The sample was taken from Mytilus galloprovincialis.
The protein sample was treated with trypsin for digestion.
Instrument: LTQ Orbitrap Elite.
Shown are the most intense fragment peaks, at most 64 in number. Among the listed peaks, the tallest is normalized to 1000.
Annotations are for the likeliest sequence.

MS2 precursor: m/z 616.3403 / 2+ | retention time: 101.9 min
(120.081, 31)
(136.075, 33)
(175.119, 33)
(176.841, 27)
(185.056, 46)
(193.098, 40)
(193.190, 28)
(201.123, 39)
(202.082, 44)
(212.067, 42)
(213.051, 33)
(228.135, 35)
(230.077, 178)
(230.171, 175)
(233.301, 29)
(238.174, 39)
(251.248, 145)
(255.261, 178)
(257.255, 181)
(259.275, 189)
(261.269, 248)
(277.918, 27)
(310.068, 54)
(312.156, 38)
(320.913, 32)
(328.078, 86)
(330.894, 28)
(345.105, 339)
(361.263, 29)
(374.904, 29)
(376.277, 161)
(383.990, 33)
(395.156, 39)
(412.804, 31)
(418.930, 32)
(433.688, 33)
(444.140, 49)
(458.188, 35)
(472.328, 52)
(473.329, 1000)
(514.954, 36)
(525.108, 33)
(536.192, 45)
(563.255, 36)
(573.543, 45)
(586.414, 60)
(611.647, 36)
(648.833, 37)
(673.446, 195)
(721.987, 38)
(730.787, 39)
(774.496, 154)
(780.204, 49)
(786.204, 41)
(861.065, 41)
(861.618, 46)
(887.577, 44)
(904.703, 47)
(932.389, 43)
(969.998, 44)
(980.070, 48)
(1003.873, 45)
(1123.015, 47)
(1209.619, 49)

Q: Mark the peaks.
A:
y1+	376.28
y2+	473.33
y3+	586.41
y4+	673.45
y5+	774.50
y6+	887.58
b2+	230.08
b3+	345.11
b4+	458.19
b2-H2O+	212.07
b2-NH3+	213.05
b3-NH3+	328.08
a2+	202.08
internal SL	201.12
cleaved tag	230.17

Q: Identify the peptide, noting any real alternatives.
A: DNDLTSLPK[+229.1629]
ID confidence: 0.99